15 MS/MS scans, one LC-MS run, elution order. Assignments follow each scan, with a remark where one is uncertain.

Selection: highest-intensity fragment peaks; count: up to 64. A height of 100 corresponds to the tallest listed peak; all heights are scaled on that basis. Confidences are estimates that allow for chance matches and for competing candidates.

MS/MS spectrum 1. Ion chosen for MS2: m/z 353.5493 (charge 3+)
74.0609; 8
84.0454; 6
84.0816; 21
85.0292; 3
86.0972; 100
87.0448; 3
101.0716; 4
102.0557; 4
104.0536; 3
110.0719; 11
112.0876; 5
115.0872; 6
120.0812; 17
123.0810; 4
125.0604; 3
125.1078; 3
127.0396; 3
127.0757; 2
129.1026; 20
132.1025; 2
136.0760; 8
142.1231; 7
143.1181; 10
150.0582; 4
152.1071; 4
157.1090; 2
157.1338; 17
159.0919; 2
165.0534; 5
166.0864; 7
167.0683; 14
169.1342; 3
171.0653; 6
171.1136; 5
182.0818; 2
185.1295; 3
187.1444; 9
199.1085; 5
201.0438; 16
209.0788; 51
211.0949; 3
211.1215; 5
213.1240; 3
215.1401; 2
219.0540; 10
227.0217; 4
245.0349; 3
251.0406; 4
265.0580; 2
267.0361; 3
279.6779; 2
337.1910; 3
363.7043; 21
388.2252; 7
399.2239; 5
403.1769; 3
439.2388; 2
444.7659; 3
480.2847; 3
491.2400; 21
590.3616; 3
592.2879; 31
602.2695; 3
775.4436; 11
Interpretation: VAIGQKRSTV, 0.80
Fragment ions: y5 = 590.3616 | y7 = 775.4436 | y7 2+ = 388.2252 | y8 2+ = 444.7659 | y9 2+ = 480.2847 | b2 = 171.1136 | a2 = 143.1181 | imm. T = 74.0609 | imm. Q-NH3 = 84.0454 | imm. K-NH3 = 84.0816 | imm. L/I = 86.0972 | imm. Q = 101.0716 | imm. R-NH3 = 112.0876

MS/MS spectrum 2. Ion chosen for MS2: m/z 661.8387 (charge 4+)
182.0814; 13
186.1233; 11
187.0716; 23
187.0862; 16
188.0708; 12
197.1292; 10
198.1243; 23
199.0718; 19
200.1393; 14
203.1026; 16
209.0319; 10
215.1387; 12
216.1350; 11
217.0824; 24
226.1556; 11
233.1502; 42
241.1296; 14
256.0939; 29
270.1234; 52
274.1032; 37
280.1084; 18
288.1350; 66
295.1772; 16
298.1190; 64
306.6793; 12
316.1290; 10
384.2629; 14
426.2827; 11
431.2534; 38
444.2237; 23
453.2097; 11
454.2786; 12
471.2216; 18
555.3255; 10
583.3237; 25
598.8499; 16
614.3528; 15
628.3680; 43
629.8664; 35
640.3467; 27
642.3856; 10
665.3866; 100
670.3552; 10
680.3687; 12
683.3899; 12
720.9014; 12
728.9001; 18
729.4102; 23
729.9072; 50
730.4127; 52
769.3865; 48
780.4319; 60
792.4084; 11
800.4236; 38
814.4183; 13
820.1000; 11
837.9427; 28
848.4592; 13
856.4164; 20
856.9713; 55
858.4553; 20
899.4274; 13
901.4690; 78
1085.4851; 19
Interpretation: ADTRPVESNDTEAGKSSNRRIEIV, 0.90
Fragment ions: y11 2+ = 629.8664 | y12 2+ = 665.3866 | y13 2+ = 729.9072 | y14 2+ = 780.4319 | y15 2+ = 837.9427 | y22 3+ = 820.1000 | b2 = 187.0716 | b4 = 444.2237 | b6 = 640.3467 | b7 = 769.3865 | b8 = 856.4164 | b10 = 1085.4851 | y13-H2O 2+ = 720.9014 | internal TRPV = 454.2786 | y13 2+ M+1 = 730.4127

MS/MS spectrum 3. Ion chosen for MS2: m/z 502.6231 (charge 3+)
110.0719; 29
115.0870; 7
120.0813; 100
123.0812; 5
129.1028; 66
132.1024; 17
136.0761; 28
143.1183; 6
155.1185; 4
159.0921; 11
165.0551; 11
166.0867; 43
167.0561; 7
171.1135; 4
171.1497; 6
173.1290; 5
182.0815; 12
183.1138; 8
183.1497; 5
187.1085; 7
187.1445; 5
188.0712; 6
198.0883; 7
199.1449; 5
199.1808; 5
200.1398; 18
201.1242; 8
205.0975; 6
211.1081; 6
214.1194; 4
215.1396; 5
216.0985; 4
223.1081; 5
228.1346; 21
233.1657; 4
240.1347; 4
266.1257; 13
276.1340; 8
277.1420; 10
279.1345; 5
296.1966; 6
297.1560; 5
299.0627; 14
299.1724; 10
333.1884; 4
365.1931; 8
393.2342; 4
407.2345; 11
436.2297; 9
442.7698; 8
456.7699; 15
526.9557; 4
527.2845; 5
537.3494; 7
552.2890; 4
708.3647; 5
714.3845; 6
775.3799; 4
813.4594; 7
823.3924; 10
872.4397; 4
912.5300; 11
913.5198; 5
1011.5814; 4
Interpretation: TKRQAEVVVNTIF via the M+1 peak, 0.90
Fragment ions: y1 = 166.0867 | b6 = 714.3845 | b7 = 813.4594 | b7 2+ = 407.2345 | b8 = 912.5300 | b8 2+ = 456.7699 | imm. F = 120.0813

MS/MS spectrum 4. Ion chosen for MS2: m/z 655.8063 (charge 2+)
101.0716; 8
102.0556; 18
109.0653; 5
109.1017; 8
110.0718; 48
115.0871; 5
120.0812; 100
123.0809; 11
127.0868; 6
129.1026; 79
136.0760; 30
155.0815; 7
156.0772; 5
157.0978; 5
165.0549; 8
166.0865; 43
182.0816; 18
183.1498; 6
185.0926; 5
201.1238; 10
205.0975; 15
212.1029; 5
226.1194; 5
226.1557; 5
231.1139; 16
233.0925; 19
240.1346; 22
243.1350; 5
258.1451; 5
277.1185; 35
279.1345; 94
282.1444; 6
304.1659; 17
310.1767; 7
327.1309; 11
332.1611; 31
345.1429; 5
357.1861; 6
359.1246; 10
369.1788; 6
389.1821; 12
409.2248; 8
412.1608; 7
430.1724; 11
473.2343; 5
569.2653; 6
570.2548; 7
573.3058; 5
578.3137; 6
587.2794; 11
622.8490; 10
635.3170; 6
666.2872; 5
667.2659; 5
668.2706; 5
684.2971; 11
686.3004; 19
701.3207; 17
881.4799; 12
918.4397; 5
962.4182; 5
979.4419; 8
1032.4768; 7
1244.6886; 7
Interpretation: (fo)-GFVGGTEKNNPY, 0.90
Fragment ions: y1 = 182.0816 | y2 = 279.1345 | y5 = 635.3170 | y9 = 979.4419 | b2 = 233.0925 | b3 = 332.1611 | b4 = 389.1821 | b9 = 918.4397 | b10 = 1032.4768 | y9-NH3 = 962.4182 | a2 = 205.0975 | a3 = 304.1659 | internal GGTE = 345.1429 | internal KNN = 357.1861 | internal TEKN = 473.2343 | imm. E = 102.0556 | imm. F = 120.0812 | imm. Y = 136.0760

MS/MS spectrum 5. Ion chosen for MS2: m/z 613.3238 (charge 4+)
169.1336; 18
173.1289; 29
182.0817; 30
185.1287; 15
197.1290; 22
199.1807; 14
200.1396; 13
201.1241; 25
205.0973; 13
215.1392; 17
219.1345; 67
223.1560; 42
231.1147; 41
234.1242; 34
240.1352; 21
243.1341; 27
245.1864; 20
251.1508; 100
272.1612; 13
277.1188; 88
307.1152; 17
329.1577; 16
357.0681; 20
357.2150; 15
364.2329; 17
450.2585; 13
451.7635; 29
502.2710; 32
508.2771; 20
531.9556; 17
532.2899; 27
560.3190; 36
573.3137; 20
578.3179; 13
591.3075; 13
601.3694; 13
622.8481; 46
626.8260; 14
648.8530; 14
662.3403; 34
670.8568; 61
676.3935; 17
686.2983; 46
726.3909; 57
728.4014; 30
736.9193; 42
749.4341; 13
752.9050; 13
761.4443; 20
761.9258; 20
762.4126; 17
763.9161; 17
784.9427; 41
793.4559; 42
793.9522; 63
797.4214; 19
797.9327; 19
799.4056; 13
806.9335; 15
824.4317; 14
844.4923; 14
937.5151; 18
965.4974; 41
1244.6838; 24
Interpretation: GRVHAGPAAAKEVPPSSTTDLIEF, 0.90
Fragment ions: b4 = 450.2585 | b6 = 578.3179 | b12 2+ = 573.3137 | b13 = 1244.6838 | b13 2+ = 622.8481 | b17 2+ = 806.9335 | b20 2+ = 965.4974 | y2-H2O = 277.1188 | b8-H2O = 728.4014 | b17-H2O 2+ = 797.9327

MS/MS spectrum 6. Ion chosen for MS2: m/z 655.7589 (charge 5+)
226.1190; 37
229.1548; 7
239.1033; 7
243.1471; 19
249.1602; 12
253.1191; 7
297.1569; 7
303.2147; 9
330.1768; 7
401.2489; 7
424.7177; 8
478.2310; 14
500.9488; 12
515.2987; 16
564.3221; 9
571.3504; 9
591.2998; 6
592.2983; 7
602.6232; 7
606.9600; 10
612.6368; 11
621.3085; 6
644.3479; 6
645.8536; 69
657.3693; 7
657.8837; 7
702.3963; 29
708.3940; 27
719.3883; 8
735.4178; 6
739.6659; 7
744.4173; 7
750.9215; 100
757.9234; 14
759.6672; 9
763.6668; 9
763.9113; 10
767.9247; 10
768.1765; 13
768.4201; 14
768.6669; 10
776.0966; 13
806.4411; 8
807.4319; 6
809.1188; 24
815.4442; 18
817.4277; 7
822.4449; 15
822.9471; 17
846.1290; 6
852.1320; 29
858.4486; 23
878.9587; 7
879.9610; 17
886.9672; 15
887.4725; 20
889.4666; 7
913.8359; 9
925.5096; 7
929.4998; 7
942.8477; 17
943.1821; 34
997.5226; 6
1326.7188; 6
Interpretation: GFNKSGKEVARIQVEEPIYIRPAERVTW via the M+2 peak, 0.99
Fragment ions: y7 = 858.4486 | y9 2+ = 564.3221 | y10 2+ = 645.8536 | y11 2+ = 702.3963 | y12 2+ = 750.9215 | y12 3+ = 500.9488 | y13 2+ = 815.4442 | y14 2+ = 879.9610 | y15 2+ = 929.4998 | y19 3+ = 776.0966 | y20 3+ = 809.1188 | y21 3+ = 852.1320 | y23 3+ = 913.8359 | y24 3+ = 942.8477 | b7 = 719.3883 | b8 2+ = 424.7177 | b13 2+ = 708.3940 | b14 2+ = 757.9234 | b15 2+ = 822.4449 | b16 2+ = 886.9672 | y8-NH3 = 997.5226 | y13-H2O 2+ = 806.4411 | internal NK = 243.1471 | internal NKS = 330.1768 | internal KSGK = 401.2489 | b15 2+ M+1 = 822.9471 | b16 2+ M+1 = 887.4725 | y24 3+ M+1 = 943.1821

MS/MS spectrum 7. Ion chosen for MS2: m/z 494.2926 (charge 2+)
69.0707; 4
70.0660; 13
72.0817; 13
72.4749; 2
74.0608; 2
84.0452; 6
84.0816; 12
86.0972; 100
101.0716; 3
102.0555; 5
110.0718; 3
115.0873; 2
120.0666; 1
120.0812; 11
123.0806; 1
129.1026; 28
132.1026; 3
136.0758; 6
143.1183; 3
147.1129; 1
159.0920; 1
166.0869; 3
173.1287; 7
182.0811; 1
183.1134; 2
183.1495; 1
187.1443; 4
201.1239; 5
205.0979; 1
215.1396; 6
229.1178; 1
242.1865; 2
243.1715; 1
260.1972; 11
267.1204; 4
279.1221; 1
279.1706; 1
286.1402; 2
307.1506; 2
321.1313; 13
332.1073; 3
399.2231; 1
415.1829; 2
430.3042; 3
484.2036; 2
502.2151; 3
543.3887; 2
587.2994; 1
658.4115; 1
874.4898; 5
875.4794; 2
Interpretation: ISEDLGIKL, 0.99
Fragment ions: y1 = 132.1026 | y2 = 260.1972 | y4 = 430.3042 | y5 = 543.3887 | y6 = 658.4115 | y8 = 874.4898 | b2 = 201.1239 | y2-H2O = 242.1865 | y2-NH3 = 243.1715 | b2-H2O = 183.1134 | a2 = 173.1287 | internal DL = 229.1178 | internal DLG = 286.1402 | internal SED = 332.1073 | internal DLGI = 399.2231 | internal EDLG = 415.1829 | imm. E-H2O = 84.0452 | imm. K-NH3 = 84.0816 | imm. L/I = 86.0972 | imm. E = 102.0555

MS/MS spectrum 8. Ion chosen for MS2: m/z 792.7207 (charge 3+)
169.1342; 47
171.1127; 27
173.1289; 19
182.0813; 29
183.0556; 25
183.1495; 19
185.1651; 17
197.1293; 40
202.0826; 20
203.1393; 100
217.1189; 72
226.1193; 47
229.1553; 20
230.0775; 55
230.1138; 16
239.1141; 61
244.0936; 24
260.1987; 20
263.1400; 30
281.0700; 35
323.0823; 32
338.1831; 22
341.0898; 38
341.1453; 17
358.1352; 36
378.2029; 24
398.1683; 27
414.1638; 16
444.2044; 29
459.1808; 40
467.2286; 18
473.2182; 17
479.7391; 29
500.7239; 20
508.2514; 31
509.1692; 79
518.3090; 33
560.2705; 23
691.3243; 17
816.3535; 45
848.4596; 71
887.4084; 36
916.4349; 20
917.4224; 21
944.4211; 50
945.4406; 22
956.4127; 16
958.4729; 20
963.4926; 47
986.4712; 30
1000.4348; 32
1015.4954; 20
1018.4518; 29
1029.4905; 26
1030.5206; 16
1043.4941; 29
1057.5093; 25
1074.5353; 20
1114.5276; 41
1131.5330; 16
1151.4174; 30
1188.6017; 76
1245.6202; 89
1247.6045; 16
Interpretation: NDQTKNDTTIGPQDFRDQVAI, 0.99
Fragment ions: y2 = 203.1393 | y7 = 848.4596 | y8 = 963.4926 | y10 = 1188.6017 | y11 = 1245.6202 | b2 = 230.0775 | b3 = 358.1352 | b4 = 459.1808 | b7 = 816.3535 | b9 = 1018.4518 | b10 = 1131.5330 | b16 2+ = 916.4349 | y9-NH3 = 1074.5353 | b9-H2O = 1000.4348 | b9-H2O 2+ = 500.7239 | b20-NH3 2+ = 1114.5276 | a2 = 202.0826 | internal PQD = 341.1453 | internal GPQD = 398.1683

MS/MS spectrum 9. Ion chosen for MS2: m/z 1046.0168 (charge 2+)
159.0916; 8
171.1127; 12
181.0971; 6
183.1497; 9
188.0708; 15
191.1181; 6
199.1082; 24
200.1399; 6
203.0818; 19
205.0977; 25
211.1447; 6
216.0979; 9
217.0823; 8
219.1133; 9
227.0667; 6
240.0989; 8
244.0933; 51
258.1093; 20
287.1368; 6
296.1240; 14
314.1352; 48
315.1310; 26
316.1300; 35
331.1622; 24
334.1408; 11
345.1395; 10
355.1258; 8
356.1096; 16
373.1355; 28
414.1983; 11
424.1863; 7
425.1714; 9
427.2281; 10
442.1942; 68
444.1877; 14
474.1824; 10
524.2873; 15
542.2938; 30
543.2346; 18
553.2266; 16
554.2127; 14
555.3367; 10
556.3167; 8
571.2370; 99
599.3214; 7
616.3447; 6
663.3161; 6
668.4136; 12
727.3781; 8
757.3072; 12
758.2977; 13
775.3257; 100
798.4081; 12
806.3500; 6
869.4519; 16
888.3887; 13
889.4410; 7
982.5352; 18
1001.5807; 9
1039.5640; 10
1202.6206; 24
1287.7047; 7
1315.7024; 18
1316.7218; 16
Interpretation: DAGAKVGQAAIGYIPTDQEW via the M+1 peak, 0.99
Fragment ions: y1 = 205.0977 | y2 = 334.1408 | y6 = 775.3257 | b3 = 244.0933 | b4 = 315.1310 | b6 = 542.2938 | b7 = 599.3214 | b8 = 727.3781 | b9 = 798.4081 | b10 = 869.4519 | b11 = 982.5352 | b12 = 1039.5640 | b13 = 1202.6206 | b14 = 1315.7024 | y2-H2O = 316.1300 | y3-H2O = 444.1877 | y6-NH3 = 758.2977 | b6-H2O = 524.2873 | a3 = 216.0979 | a4 = 287.1368 | a14 = 1287.7047 | internal IG = 171.1127 | internal PT-H2O = 181.0971 | internal IP-CO = 183.1497 | internal PT = 199.1082 | internal AK = 200.1399 | internal IP = 211.1447 | internal TD = 217.0823 | internal QE-H2O = 240.0989 | internal QE = 258.1093 | internal PTD-H2O = 296.1240 | internal PTD = 314.1352 | internal TDQ = 345.1395 | internal DQE-H2O = 355.1258 | internal DQE = 373.1355 | internal PTDQ = 442.1942 | internal TDQE = 474.1824 | internal PTDQE = 571.2370 | imm. W = 159.0916

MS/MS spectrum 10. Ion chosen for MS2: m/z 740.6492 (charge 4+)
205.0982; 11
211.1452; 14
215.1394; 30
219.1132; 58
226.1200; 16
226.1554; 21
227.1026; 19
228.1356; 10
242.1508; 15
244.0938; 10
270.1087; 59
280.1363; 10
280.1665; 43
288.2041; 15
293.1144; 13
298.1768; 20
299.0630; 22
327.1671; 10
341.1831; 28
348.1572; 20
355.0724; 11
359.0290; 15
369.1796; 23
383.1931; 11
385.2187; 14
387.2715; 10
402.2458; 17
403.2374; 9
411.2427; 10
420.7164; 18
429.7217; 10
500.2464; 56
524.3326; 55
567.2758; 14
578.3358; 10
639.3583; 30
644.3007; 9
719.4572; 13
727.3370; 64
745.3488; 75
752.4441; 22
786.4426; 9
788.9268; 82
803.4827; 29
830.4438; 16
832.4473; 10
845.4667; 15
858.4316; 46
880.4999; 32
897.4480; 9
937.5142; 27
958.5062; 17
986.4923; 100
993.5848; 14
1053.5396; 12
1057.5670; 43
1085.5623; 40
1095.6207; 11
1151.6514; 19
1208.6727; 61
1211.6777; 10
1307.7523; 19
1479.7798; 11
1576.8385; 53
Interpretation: RVEN(deam)GSTIQVPSLPGDVGGTIQLDHVRL via the M+1 peak, 0.90
Fragment ions: y2 = 288.2041 | y3 = 387.2715 | y4 = 524.3326 | y5 = 639.3583 | y6 = 752.4441 | y7 = 880.4999 | y8 = 993.5848 | y10 = 1151.6514 | y11 = 1208.6727 | y12 = 1307.7523 | y15 = 1576.8385 | y15 2+ = 788.9268 | y16 2+ = 845.4667 | y18 2+ = 937.5142 | b3 = 385.2187 | b4 = 500.2464 | b6 = 644.3007 | b7 = 745.3488 | b8 = 858.4316 | b8 2+ = 429.7217 | b9 = 986.4923 | b10 = 1085.5623 | b14 = 1479.7798 | b7-H2O = 727.3370 | b8-H2O 2+ = 420.7164 | a10 = 1057.5670 | internal LP = 211.1452 | internal TI = 215.1394 | internal QV = 228.1356 | internal IQ = 242.1508 | internal PGD = 270.1087 | internal PSL-H2O = 280.1665 | internal PSL = 298.1768 | internal PGDV = 369.1796 | internal LPGD = 383.1931 | internal PSLPGD = 567.2758

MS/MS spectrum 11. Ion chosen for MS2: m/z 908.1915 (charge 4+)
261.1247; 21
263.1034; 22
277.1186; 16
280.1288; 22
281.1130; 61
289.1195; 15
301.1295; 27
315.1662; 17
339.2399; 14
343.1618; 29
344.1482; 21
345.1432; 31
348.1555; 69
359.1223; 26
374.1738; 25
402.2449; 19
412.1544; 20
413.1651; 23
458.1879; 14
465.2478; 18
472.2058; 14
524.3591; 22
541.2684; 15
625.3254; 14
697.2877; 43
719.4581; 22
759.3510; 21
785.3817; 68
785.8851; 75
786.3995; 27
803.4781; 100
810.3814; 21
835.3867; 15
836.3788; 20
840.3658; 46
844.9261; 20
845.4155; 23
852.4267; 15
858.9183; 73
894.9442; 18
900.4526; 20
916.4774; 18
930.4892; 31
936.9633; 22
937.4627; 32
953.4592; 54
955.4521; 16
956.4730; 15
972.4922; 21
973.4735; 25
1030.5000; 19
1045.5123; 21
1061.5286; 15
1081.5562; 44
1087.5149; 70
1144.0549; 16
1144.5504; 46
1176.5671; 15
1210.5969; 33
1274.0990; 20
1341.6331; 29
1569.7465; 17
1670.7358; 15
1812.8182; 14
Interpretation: AKGEKEQEARQAGADFVGADDLMEKIKGGWMDF via the M+2 peak, 0.90
Fragment ions: y2 = 281.1130 | y3 = 412.1544 | y7 = 840.3658 | y8 = 953.4592 | y9 = 1081.5562 | y9 2+ = 541.2684 | y10 = 1210.5969 | y11 = 1341.6331 | y16 = 1812.8182 | b8 = 900.4526 | b15 = 1569.7465 | b15 2+ = 785.3817 | b16 2+ = 858.9183 | b18 2+ = 936.9633 | b19 2+ = 972.4922 | b21 2+ = 1087.5149 | b22 2+ = 1144.0549 | b24 2+ = 1274.0990 | y2-H2O = 263.1034 | b6-H2O = 625.3254 | internal GGW = 301.1295 | internal KGE = 315.1662 | internal VGAD = 343.1618 | internal DDL = 344.1482 | internal GADD = 359.1223 | internal LME = 374.1738 | internal EQEA = 458.1879 | b15 2+ M+1 = 785.8851 | b18 2+ M+1 = 937.4627 | b22 2+ M+1 = 1144.5504

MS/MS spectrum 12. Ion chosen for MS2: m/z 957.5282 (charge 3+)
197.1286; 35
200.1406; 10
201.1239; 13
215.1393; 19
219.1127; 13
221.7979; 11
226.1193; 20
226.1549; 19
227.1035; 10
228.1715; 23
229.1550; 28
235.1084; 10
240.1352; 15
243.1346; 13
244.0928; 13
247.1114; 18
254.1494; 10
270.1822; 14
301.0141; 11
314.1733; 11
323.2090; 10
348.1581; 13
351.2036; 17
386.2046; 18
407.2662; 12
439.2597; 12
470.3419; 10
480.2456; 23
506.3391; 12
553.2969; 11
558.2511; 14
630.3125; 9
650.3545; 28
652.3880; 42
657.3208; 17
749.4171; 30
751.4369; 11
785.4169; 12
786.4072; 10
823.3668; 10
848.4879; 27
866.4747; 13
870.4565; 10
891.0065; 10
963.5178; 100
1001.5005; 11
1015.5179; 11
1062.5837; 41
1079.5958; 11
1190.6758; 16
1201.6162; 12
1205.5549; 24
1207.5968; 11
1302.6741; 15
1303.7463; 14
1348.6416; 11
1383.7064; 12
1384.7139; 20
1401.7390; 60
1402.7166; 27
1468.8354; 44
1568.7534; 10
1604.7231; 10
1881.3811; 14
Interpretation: GEKAGDVKDTSLTVPPGVEGIVVDVKIF via the M+1 peak, 0.90
Fragment ions: y3 = 407.2662 | y4 = 506.3391 | y14 = 1468.8354 | b4 = 386.2046 | b6 = 558.2511 | b7 = 657.3208 | b8 = 785.4169 | b10 = 1001.5005 | b12 = 1201.6162 | b13 = 1302.6741 | b14 = 1401.7390 | b14-H2O = 1383.7064 | b14-NH3 = 1384.7139 | internal AGD = 244.0928 | internal PGV = 254.1494 | internal GIV = 270.1822 | internal VVD = 314.1733 | internal VPPG = 351.2036 | internal PPGVE = 480.2456 | internal PGVEGI = 553.2969

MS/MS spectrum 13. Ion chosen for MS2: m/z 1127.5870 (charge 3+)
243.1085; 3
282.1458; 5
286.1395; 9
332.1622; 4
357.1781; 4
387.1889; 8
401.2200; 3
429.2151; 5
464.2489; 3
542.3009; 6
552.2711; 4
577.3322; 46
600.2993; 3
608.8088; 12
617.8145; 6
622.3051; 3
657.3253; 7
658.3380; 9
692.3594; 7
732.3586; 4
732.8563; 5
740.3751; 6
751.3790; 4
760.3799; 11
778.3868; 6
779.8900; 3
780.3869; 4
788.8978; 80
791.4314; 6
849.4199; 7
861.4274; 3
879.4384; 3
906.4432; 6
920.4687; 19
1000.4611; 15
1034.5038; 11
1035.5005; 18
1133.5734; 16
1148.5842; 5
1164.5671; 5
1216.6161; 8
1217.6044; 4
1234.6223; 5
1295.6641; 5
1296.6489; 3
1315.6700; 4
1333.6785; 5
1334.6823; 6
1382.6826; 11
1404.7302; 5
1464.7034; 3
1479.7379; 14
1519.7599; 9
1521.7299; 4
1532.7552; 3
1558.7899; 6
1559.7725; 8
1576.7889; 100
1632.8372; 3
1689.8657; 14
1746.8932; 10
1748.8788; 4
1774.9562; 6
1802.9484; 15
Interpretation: LNQGIDHAGQVTVADIGIPPSFIDEVDSRTTL via the M+2 peak, 0.99
Fragment ions: y5 = 577.3322 | y6 = 692.3594 | y7 = 791.4314 | y8 = 920.4687 | y9 = 1035.5005 | y10 = 1148.5842 | y11 = 1295.6641 | y12 = 1382.6826 | y13 = 1479.7379 | y13 2+ = 740.3751 | y14 = 1576.7889 | y14 2+ = 788.8978 | y16 = 1746.8932 | b7 = 778.3868 | b8 = 849.4199 | b9 = 906.4432 | b10 = 1034.5038 | b11 = 1133.5734 | b12 = 1234.6223 | b12 2+ = 617.8145 | b13 = 1333.6785 | b14 = 1404.7302 | b15 = 1519.7599 | b15 2+ = 760.3799 | b16 = 1632.8372 | b17 = 1689.8657 | b18 = 1802.9484 | y14-H2O = 1558.7899 | y14-NH3 = 1559.7725 | y14-H2O 2+ = 779.8900 | y14-NH3 2+ = 780.3869 | b12-H2O = 1216.6161 | b12-NH3 = 1217.6044 | b12-H2O 2+ = 608.8088 | b13-H2O = 1315.6700 | b13-H2O 2+ = 658.3380 | b15-H2O 2+ = 751.3790 | a18 = 1774.9562 | internal NQ = 243.1085 | internal PPS = 282.1458 | internal GID = 286.1395 | internal PSF = 332.1622 | internal ADIG = 357.1781 | internal TVAD = 387.1889 | internal PPSF = 429.2151 | internal PPSFI = 542.3009 | internal PPSFID = 657.3253 | b13 M+1 = 1334.6823

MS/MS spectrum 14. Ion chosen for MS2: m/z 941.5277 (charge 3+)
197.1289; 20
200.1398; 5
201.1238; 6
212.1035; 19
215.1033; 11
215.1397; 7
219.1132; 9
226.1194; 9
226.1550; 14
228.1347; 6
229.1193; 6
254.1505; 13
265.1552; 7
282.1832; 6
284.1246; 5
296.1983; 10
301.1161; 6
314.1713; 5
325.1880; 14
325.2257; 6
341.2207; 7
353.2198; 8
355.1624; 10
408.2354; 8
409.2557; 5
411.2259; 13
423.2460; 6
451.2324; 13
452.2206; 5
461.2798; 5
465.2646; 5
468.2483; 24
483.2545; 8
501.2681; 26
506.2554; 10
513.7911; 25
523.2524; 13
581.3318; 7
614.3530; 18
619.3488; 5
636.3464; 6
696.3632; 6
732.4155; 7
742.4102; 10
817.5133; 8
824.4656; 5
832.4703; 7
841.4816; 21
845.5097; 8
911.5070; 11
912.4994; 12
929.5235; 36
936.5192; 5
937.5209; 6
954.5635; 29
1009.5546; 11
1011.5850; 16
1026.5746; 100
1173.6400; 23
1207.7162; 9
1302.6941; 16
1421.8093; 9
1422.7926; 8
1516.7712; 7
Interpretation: (fo)-STGKVIQVIGPVVDVEFPPGRLPNIY, 0.75
Fragment ions: y5 = 619.3488 | y7 = 832.4703 | y8 = 929.5235 | y8 2+ = 465.2646 | y9 = 1026.5746 | y9 2+ = 513.7911 | y10 = 1173.6400 | y11 = 1302.6941 | y13 = 1516.7712 | b5 = 501.2681 | b6 = 614.3530 | b7 = 742.4102 | b8 = 841.4816 | b9 = 954.5635 | b10 = 1011.5850 | b12 = 1207.7162 | b14 = 1421.8093 | y8-NH3 = 912.4994 | y9-NH3 = 1009.5546 | b5-H2O = 483.2545 | internal PV = 197.1289 | internal QV-CO = 200.1398 | internal VE-CO = 201.1238 | internal PN = 212.1035 | internal VD = 215.1033 | internal QV = 228.1347 | internal VE = 229.1193 | internal GPV = 254.1505 | internal PVV = 296.1983 | internal VVD = 314.1713 | internal LPN = 325.1880 | internal VIQ = 341.2207 | internal GPVV = 353.2198 | internal PPGR = 408.2354 | internal PVVD = 411.2259

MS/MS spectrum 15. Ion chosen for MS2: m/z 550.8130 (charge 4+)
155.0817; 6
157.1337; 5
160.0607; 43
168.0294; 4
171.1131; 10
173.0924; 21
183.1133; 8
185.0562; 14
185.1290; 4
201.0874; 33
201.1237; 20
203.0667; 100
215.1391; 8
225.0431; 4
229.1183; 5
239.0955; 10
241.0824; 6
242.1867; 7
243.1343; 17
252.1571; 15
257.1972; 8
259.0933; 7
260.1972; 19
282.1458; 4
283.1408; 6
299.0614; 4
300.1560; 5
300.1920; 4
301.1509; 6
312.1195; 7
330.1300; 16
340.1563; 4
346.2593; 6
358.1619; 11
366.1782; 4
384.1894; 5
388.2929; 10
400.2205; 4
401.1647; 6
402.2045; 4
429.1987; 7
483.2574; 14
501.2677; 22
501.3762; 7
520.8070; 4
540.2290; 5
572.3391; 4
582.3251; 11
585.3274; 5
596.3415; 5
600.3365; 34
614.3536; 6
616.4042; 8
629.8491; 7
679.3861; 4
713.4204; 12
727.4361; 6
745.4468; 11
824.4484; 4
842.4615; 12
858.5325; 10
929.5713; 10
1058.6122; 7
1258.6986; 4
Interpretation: DGKTVVLEVAEEALEDLKKL via the M+1 peak, 0.99
Fragment ions: y2 = 260.1972 | y3 = 388.2929 | y4 = 501.3762 | y5 = 616.4042 | y6 = 745.4468 | y7 = 858.5325 | y8 = 929.5713 | y9 = 1058.6122 | y11 = 1258.6986 | y11 2+ = 629.8491 | y12 2+ = 679.3861 | b3 = 301.1509 | b5 = 501.2677 | b6 = 600.3365 | b7 = 713.4204 | b8 = 842.4615 | y2-H2O = 242.1867 | y5-NH3 2+ = 300.1920 | y6-H2O = 727.4361 | y9-H2O 2+ = 520.8070 | y10-H2O 2+ = 585.3274 | b3-H2O = 283.1408 | b4-H2O = 384.1894 | b5-H2O = 483.2574 | b6-H2O = 582.3251 | b8-H2O = 824.4484 | a6 = 572.3391 | internal EVA-H2O = 282.1458 | internal EVA = 300.1560 | internal AEE-H2O = 312.1195 | internal AEE = 330.1300 | internal LED = 358.1619 | internal AEEA = 401.1647 | internal EVAE = 429.1987

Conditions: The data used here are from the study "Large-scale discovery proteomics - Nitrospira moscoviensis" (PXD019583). Source organism: Nitrospira moscoviensis. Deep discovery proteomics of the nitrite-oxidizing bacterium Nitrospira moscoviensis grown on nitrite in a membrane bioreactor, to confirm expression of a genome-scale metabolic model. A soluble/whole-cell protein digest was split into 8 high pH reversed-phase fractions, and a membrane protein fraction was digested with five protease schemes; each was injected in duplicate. The sample: strain: M-1; genome: NZ_CP011801.1; material: cells; medium: NOB mineral salts medium with nitrite; setting: membrane bioreactor, steady state; extract: membrane protein fraction (DDM solubilised). Proteins were subjected to digestion with chymotrypsin. MS/MS acquired on Q Exactive.